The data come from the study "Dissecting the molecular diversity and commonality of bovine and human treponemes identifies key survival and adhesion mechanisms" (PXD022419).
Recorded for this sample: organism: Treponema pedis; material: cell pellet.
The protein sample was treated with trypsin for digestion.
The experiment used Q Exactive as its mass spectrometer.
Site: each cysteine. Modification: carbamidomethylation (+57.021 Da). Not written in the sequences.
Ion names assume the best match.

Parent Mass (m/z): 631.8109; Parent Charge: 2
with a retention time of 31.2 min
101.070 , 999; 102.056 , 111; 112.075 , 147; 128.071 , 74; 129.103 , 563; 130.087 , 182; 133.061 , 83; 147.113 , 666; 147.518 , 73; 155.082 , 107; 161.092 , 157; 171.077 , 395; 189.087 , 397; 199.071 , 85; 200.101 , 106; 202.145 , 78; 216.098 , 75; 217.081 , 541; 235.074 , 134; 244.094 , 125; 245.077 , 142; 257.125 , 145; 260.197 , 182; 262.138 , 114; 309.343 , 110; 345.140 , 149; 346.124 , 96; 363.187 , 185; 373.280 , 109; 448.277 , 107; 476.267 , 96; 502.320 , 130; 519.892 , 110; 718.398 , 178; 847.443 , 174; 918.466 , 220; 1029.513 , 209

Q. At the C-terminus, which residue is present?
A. Lysine [K].

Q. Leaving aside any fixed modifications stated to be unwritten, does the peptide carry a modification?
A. No.

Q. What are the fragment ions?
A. y1 +K (147.11), y2 +I (260.20), y3 +L (373.28), y4 +E (502.32), y6 +TD (718.40), y7 +E (847.44), b2 +TD (217.08), b3 +Q (345.14), y1-H2O (129.10), y1-NH3 (130.09), y9-NH3 (1029.51), b2-H2O (199.07), a2 (189.09), int QA (200.10), int DQ-CO (216.10), int DQ (244.09), int DE (245.08), int ETD (346.12), imm. Q (101.07), imm. E (102.06)

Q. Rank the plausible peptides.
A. TDQAETDELIK
Confidence: very strong
Other contenders: n/a

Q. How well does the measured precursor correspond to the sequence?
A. By calculation the m/z is 631.8092, which means an error of +2.7 ppm.

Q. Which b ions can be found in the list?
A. b2 and b3.

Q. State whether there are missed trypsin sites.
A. No, none.

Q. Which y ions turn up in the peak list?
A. y1, y2, y3, y4, y6 and y7.